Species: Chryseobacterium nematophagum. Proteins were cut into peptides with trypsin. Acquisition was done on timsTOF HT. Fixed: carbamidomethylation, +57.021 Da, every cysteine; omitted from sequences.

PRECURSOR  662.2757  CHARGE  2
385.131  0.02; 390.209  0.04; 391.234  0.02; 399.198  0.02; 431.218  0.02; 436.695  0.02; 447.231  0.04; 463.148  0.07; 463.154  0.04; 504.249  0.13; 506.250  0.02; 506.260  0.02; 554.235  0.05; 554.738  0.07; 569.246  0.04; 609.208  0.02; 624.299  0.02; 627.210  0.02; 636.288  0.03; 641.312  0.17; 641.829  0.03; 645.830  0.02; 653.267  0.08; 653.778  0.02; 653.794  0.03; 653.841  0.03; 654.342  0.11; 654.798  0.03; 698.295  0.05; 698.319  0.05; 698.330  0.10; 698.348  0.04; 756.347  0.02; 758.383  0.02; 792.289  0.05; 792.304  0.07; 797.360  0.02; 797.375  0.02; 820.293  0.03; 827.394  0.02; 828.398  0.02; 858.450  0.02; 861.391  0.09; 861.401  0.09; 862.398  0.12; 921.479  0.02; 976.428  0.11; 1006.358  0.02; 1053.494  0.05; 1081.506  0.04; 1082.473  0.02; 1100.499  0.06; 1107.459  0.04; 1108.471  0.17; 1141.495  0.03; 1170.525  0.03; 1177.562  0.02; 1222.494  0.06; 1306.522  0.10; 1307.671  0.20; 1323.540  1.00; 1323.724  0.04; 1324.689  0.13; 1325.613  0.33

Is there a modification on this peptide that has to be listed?
No.

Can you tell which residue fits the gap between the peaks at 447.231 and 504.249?
Delta = 57.018; match: glycine (G) (residue mass 57.021).

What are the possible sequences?
* TDMDYGHGGASGR (99%)

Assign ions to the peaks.
y4+ at 390.21, y5+ at 447.23, b4+ at 463.15, y6+ at 504.25, y11++ at 554.24, y11++ iso1 at 554.74, y7+ at 641.31, prec-H2O++ at 653.27, y8+ at 698.33, b7+ at 820.29, y9+ at 861.40, y10+ at 976.43, y11+ at 1107.46, y12+ at 1222.49, prec+ at 1323.54

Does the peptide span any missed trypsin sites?
Count: 0.

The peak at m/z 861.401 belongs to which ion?
That's y9+ at m/z 861.401, in other words the last 9 residues (YGHGGASGR), charge 1+.